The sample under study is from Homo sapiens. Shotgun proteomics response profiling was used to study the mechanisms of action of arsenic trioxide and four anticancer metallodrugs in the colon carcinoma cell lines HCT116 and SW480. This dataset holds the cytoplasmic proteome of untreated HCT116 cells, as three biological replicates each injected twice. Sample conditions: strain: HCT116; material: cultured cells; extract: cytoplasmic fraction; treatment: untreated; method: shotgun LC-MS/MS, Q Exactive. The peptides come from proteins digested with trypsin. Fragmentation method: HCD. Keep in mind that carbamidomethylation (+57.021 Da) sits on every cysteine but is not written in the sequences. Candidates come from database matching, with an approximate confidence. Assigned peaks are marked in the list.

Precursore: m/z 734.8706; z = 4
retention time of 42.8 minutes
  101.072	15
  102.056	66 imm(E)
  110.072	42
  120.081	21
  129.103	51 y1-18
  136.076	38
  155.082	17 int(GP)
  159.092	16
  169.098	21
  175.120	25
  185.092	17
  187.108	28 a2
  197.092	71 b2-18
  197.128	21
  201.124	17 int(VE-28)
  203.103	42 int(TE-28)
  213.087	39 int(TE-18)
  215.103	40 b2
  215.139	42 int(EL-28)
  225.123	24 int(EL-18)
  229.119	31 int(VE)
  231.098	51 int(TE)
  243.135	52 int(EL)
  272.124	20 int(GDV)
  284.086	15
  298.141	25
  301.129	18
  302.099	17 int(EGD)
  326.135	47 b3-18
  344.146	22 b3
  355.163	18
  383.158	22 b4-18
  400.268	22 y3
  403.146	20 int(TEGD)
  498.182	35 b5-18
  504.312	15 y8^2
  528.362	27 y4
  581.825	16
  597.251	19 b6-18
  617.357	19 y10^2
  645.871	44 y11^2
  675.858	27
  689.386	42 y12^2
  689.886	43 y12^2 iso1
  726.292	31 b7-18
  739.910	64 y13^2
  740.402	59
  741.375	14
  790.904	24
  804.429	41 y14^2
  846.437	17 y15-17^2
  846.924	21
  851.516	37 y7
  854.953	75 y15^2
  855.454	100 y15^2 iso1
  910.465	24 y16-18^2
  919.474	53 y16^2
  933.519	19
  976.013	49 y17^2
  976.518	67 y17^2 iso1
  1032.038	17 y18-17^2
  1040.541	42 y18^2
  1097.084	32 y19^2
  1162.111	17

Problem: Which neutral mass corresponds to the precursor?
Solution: With 1.00728 as the proton mass, (m/z − 1.00728) × 4 = 2935.453 Da.

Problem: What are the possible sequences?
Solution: (ac)-ATEGDVELELETETSGPERPPEKPRK, 0.99

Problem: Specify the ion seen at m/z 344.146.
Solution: That's b3 at m/z 344.146, in other words the first 3 residues (ATE), charge 1+.

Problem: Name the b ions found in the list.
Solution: b2 and b3.

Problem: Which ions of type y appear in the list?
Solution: y3, y4, y7, y8, y10, y11, y12, y13, y14, y15, y16, y17, y18 and y19.

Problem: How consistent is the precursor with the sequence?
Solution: From the calculated m/z, 734.8675, an error of +4.2 ppm follows.